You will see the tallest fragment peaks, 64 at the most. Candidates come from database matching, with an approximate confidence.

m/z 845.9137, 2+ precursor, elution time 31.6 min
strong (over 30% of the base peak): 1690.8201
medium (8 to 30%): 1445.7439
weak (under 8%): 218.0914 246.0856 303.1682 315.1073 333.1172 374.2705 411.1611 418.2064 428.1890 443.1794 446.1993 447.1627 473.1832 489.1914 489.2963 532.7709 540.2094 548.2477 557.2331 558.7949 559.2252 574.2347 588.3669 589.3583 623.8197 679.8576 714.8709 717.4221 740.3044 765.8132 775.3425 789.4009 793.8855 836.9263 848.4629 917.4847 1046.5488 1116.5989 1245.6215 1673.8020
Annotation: 374.27 y3 +KVK | 489.30 y4 +D | 588.37 y5 +V | 717.42 y6 +E | 917.48 y8 +AE | 1116.60 y10 +AQ | 558.79 y10++ | 1245.62 y11 +E | 679.86 y12++ +I | 1445.74 y13 +S | 246.09 b2 +NM | 333.12 b3 +S | 446.20 b4 +I | 714.87 y13-NH3++ | 315.11 b3-H2O | 428.19 b4-H2O | 557.23 b5-H2O | 218.09 a2 | 418.21 a4 | 836.93 precursor-H2O++ | 1690.82 precursor | 473.18 int(EEVD)
ID: NMSIEAQAEEVDKVK (prob. 99%)
PTMs: none; Chemical formula: C70H119N19O27S; Error: -6.8 ppm; Cleavages seen: 9 of 14; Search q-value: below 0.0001; Neutral mass: 1689.813 Da; Residues whose order the peaks leave open: N1-M2, A6-Q7, A8-E9, K13-K15

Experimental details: The proteins underwent trypsin digestion.